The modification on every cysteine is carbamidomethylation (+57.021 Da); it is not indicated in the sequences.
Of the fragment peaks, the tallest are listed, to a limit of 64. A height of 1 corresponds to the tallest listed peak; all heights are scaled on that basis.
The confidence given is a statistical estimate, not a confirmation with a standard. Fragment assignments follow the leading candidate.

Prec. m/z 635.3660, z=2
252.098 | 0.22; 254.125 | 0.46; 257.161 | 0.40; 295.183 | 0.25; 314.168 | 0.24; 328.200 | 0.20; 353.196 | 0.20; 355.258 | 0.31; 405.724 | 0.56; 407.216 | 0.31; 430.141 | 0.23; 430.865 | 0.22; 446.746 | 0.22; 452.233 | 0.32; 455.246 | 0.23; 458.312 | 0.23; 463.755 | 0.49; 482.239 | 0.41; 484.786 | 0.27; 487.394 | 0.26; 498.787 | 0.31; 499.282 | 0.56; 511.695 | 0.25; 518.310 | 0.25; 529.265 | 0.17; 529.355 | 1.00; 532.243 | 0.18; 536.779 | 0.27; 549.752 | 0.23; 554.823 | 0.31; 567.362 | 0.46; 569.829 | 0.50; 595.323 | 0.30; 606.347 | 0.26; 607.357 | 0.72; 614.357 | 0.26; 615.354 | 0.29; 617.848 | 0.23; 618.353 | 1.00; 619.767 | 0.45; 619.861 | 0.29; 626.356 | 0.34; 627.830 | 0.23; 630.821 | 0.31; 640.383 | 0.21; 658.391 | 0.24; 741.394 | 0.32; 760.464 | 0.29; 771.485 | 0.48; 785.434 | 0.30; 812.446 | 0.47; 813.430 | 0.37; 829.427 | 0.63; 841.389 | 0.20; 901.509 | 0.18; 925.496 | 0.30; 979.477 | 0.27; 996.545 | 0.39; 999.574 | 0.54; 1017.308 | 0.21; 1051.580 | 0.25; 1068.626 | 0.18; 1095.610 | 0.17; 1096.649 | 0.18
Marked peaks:
* 254.13 = b3-NH3
* 257.16 = y2-NH3
* 328.20 = y3-NH3
* 353.20 = b4-NH3
* 458.31 = y4
* 482.24 = b5-NH3
* 529.36 = y5
* 569.83 = y10-NH3^2
* 595.32 = b6-NH3
* 626.36 = prec-H2O^2
* 640.38 = y6-H2O
* 658.39 = y6
* 741.39 = b7
* 771.49 = y7
* 925.50 = b9
* 996.55 = b10
* 999.57 = y9
* 1095.61 = b11
Potential peptides:
#1 GGRVEIEAIAVR (confidence 99%)
Formula: C54H96N18O17
Monoisotopic mass: 1268.7201 Da
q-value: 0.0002
Order not shown by the fragments: G1-R3, V4-E5

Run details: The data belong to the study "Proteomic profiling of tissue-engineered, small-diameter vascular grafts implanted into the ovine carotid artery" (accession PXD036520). The sample derives from Ovis aries. The protease used was trypsin. For these measurements the instrument was timsTOF Pro.